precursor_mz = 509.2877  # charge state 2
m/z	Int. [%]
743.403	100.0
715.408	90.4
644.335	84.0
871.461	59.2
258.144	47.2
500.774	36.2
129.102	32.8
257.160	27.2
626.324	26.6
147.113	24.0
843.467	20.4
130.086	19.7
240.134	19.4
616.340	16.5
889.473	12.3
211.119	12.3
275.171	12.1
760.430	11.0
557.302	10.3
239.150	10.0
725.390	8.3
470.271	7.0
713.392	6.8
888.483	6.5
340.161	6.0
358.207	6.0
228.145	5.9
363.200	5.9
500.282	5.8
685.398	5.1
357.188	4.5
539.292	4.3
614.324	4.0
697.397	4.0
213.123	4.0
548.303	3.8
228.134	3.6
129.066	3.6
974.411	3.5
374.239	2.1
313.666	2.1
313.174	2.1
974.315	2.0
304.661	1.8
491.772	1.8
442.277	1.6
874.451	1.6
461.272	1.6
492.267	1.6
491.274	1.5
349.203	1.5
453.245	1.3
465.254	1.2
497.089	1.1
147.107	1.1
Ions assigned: 147.113 = y1; 275.171 = y2; 374.239 = y3; 461.272 = y4; 548.303 = y5; 228.145 = b2; 357.188 = b3; 470.271 = b4; 557.302 = b5; 644.335 = b6; 743.403 = b7; 871.461 = b8; 129.102 = y1-H2O; 130.086 = y1-NH3; 257.160 = y2-H2O; 258.144 = y2-NH3; 465.254 = y8-NH3^2; 211.119 = b2-NH3; 340.161 = b3-NH3; 453.245 = b4-NH3; 539.292 = b5-H2O; 626.324 = b6-H2O; 313.666 = b6-H2O^2; 725.390 = b7-H2O; 363.200 = b7-H2O^2; 442.277 = a4; 616.340 = a6; 715.408 = a7; 843.467 = a8; 500.282 = p-H2O^2; 500.774 = p-NH3^2; 228.134 = int VQ
Peptide: ARELSSVQK
Assignment confidence: 0.99
Competing matches: none close
Modifications: none; Theoretical neutral mass: 1016.5615 Da; Precursor mass error: -0.6 ppm; Intensity explained: 86%; Bond coverage: 7 of 8; Residues the ladder does not order: A1-R2

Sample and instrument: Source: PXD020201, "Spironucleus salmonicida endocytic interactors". The sample is from Spironucleus salmonicida. Sample details: extract: native anti-HA co-immunoprecipitation eluate. Peptides were produced with trypsin as the protease. The experiment used Orbitrap Fusion Lumos as its mass spectrometer.